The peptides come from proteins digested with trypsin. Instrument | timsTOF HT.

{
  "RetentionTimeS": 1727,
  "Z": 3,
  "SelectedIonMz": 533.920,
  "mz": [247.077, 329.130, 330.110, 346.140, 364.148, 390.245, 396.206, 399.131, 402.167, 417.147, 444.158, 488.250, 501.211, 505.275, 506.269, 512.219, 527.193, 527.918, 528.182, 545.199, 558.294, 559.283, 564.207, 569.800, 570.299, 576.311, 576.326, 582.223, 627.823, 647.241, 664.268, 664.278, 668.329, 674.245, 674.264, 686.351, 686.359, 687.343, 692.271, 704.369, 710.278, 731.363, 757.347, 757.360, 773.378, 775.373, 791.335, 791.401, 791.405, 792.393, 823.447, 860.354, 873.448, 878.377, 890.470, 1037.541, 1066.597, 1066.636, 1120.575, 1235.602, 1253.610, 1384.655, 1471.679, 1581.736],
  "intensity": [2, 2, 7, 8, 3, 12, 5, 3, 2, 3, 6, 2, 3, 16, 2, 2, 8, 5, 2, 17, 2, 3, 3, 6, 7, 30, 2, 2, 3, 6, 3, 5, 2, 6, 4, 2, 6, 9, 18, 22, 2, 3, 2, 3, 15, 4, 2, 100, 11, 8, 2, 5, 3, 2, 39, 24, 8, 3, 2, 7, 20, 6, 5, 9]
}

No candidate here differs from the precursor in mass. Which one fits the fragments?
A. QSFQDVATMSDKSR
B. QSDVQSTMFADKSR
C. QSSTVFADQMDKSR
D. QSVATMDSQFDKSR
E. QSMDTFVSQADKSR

QSMDTFVSQADKSR (E). Looking at matched b and y ions, we get 4 for A, 5 for B, 4 for C, 4 for D and 13 for E.

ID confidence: 99%
Assignments:
247.077	internal MD
329.130	b3-H2O
330.110	b3-NH3
346.140	internal DTF-H2O
364.148	internal DTF
390.245	y3
396.206	y7++
444.158	b4-H2O
488.250	y4-NH3
505.275	y4
527.918	precursor-H2O+++
545.199	b5-H2O
558.294	y5-H2O
559.283	y5-NH3
569.800	y10++
570.299	y10++ 13C
576.311	y5
686.359	y6-H2O
687.343	y6-NH3
692.271	b6-H2O
704.369	y6
710.278	b6
773.378	y7-H2O
791.335	b7-H2O
791.401	y7
873.448	y8-NH3
878.377	b8-H2O
890.470	y8
1037.541	y9
1120.575	y10-H2O
1235.602	y11-H2O
1253.610	y11
1384.655	y12
1471.679	y13